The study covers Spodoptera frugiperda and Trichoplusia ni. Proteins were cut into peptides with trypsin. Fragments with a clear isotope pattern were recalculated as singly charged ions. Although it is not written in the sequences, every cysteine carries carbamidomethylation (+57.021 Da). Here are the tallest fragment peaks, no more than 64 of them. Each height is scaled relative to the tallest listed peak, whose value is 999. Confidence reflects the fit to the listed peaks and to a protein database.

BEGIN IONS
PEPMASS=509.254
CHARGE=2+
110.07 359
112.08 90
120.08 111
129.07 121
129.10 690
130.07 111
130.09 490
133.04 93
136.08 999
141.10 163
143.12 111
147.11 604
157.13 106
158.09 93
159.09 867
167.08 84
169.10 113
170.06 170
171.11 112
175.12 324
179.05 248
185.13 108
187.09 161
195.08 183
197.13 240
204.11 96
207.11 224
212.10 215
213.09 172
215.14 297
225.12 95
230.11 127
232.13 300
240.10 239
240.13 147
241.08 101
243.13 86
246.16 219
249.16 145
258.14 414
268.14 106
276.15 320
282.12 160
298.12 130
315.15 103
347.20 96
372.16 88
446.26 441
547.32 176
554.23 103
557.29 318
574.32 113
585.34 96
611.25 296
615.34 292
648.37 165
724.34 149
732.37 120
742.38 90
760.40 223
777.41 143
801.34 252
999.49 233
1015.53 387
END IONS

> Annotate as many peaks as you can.
147.11 [y1] | 276.15 [y2] | 446.26 [y4] | 574.32 [y5] | 760.40 [y6] | 129.10 [y1-H2O] | 130.09 [y1-NH3] | 258.14 [y2-H2O] | 557.29 [y5-NH3] | 742.38 [y6-H2O] | 240.10 [b2-H2O] | 241.08 [b2-NH3] | 554.23 [b4-H2O] | 611.25 [b5-H2O] | 724.34 [b6-H2O] | 230.11 [a2] | 372.16 [internal-WQG] | 159.09 [imm(W)]

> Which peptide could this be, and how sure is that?
#1 QEWQGLEK (prob. 99%)

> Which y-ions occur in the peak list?
y1, y2, y4, y5 and y6.

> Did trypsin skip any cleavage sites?
Zero missed sites.

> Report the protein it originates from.
Phosphoribosylformylglycinamidine synthase (LOC118281765, A0A9R0E1J0, Spodoptera frugiperda), residues 1038 to 1045 (other genes whose proteins hold it: 1).